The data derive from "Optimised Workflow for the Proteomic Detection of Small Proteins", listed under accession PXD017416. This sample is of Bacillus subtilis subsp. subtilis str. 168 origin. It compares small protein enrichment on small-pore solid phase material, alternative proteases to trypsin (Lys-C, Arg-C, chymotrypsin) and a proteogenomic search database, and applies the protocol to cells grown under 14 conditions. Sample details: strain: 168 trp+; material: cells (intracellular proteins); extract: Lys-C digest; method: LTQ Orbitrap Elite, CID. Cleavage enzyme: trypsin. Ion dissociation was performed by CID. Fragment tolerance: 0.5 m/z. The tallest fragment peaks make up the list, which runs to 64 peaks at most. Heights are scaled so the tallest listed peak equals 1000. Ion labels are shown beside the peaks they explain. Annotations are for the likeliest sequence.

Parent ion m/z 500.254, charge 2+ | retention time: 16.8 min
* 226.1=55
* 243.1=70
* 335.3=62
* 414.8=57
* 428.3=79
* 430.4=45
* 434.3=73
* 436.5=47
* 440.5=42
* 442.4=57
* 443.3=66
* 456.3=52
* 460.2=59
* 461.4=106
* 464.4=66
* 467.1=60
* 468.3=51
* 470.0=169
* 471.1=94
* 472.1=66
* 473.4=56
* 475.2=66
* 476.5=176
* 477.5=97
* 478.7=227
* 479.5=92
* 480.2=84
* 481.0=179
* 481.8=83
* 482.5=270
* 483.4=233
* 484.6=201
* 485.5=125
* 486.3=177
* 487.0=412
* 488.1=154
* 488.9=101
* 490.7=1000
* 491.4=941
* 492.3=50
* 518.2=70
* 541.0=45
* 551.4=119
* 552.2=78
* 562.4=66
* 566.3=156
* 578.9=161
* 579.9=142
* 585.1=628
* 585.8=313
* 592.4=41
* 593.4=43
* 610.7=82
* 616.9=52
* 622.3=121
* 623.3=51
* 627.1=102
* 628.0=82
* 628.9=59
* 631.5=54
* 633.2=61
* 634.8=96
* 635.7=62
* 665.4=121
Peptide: none found
Measured neutral mass: 998.493 Da